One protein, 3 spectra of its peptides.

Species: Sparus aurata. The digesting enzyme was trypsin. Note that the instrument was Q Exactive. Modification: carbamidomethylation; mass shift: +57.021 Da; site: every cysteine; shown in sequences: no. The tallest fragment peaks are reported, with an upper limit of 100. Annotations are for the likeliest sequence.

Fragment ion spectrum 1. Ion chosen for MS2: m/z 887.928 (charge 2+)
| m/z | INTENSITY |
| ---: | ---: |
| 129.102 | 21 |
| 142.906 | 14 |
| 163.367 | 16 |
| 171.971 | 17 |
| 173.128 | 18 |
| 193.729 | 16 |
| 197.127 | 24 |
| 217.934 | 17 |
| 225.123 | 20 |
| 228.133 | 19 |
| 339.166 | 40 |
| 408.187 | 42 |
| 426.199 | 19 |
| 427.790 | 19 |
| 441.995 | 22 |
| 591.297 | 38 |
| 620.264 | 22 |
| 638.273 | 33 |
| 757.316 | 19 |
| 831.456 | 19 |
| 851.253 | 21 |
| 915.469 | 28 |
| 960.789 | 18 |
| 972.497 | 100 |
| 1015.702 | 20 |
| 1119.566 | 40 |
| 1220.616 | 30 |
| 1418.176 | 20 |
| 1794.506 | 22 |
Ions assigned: 591.297 is y5+, 915.469 is y8+ +PNL, 972.497 is y9+ +G, 1119.566 is y10+ +F, 1220.616 is y11+ +T, 225.123 is b2+ +(-17.03)-QL, 339.166 is b3+ +N, 426.199 is b4+ +S, 129.102 is y1-H2O+, 408.187 is b4-H2O+, 638.273 is b6-H2O+, 197.127 is a2+, 228.133 is LN internal
Plausible peptides:
#1 (-17.03)-QLNSETFGPNLTDVEK (0.99)

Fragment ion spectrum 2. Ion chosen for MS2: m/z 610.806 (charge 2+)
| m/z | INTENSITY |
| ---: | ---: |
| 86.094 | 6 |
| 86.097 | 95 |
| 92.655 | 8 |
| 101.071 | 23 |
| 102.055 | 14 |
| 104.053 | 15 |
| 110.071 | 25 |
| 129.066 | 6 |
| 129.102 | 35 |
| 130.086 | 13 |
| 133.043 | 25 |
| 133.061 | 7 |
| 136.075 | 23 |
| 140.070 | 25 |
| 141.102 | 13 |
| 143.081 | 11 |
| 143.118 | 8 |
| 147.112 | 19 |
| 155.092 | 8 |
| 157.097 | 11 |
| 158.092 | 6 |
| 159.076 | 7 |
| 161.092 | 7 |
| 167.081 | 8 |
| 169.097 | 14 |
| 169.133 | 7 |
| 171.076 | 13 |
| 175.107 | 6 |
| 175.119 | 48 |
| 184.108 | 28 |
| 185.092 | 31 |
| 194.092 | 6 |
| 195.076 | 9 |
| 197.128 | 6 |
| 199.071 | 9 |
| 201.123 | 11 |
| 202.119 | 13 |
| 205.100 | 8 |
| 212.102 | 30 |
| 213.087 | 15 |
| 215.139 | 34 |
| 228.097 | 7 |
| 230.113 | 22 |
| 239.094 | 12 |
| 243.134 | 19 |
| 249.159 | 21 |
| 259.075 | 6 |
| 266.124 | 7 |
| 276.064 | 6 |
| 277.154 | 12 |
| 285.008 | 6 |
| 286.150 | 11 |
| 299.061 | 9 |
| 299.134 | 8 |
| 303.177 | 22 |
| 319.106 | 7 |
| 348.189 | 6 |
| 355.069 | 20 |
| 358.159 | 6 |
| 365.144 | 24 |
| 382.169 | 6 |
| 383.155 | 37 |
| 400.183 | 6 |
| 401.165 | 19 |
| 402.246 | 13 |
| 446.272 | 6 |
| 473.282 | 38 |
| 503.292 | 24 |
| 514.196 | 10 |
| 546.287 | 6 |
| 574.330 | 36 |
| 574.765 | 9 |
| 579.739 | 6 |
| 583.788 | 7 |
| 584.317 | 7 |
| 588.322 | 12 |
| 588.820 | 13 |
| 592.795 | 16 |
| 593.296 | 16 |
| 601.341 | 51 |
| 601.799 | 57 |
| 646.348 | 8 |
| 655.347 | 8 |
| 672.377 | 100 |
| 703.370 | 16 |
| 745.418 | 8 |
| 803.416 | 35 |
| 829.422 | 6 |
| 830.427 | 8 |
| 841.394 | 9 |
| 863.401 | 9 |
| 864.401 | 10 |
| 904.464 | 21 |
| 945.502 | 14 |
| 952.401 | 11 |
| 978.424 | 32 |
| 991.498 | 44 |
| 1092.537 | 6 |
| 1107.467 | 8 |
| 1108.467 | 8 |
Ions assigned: 175.119 is y1+ +R, 303.177 is y2+ +Q, 402.246 is y3+ +V, 473.282 is y4+ +A, 601.341 is y5+ +Q, 672.377 is y6+ +A, 803.416 is y7+ +M, 904.464 is y8+ +T, 991.498 is y9+ +S, 1092.537 is y10+ +T, 230.113 is b2+ +QT, 158.092 is y1-NH3+, 286.150 is y2-NH3+, 584.317 is y5-NH3+, 655.347 is y6-NH3+, 212.102 is b2-H2O+, 213.087 is b2-NH3+, 299.134 is b3-H2O+, 400.183 is b4-H2O+, 401.165 is b4-NH3+, 101.071 is a1+, 202.119 is a2+, 601.799 is precursor-H2O++, 104.053 is Imm-M
Plausible peptides:
#1 QTSTMAQAVQR (0.99)
Further peaks fit a co-eluting peptide: IEDCEAGTVAR, charge 2, m/z 610.78; its peaks: 243.134 is b2+, 358.159 is b3+, 446.272 is y4+, 503.292 is y5+, 574.330 is y6+, 703.370 is y7+, 863.401 is y8+, 978.424 is y9+, 1107.467 is y10+

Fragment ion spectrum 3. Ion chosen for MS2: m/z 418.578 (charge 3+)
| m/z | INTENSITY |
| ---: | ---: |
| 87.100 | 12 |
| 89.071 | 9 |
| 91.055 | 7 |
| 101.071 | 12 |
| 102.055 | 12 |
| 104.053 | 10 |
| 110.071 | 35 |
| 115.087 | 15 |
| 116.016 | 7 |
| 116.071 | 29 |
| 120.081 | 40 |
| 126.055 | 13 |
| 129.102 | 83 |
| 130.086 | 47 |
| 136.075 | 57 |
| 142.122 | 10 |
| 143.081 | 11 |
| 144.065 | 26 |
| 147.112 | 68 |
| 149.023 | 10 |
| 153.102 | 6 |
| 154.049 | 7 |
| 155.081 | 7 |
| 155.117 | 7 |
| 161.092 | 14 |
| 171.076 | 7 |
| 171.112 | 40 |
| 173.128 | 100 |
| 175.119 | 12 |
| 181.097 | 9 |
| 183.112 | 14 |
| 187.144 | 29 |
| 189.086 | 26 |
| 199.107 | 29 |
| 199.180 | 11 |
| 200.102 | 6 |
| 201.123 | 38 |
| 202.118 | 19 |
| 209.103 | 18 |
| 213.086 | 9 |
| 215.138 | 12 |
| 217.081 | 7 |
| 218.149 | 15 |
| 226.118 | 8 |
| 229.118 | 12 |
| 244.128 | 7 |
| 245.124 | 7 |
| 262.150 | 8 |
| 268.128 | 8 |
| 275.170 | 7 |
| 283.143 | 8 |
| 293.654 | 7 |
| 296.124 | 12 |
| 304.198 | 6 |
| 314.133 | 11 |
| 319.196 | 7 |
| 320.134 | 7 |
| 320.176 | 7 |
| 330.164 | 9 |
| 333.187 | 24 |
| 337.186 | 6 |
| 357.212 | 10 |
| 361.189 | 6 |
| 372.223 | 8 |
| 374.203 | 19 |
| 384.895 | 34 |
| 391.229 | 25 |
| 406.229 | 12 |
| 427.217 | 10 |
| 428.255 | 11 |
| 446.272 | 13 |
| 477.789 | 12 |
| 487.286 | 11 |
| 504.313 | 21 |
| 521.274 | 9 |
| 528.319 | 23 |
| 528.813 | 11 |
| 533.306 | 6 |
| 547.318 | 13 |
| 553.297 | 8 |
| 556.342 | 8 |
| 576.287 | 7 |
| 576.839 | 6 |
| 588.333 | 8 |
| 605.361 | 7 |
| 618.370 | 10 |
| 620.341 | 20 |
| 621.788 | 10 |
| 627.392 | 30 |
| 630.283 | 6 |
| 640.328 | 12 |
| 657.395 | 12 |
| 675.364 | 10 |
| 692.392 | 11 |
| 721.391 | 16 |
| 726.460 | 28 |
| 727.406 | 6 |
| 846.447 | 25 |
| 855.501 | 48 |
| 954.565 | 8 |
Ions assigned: 147.112 is y1+ +K, 275.170 is y2+ +Q, 372.223 is y3+ +P, 528.319 is y4+ +R, 627.392 is y5+ +V, 726.460 is y6+ +V, 855.501 is y7+ +E, 428.255 is y7++, 954.565 is y8+ +V, 477.789 is y8++, 576.839 is y10++ +PT, 384.895 is y10+++, 199.107 is b2+ +TP, 129.102 is y1-H2O+, 130.086 is y1-NH3+, 181.097 is b2-H2O+, 171.112 is a2+, 330.164 is TVE internal, 427.217 is PTVE internal, 101.071 is Imm-Q, 102.055 is Imm-E
Plausible peptides:
#1 TPTVEVVRPQK (0.99)
Further peaks fit a co-eluting peptide: AQAHPAMTLASR, charge 3, m/z 418.55; its peaks: 175.119 is y1+, 200.102 is b2+, 262.150 is y2+, 333.187 is y3+, 446.272 is y4+, 547.318 is y5+, 576.287 is b6+, 846.447 is y8+

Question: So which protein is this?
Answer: Envoplakin-like (LOC115575925, A0A671U1Y1).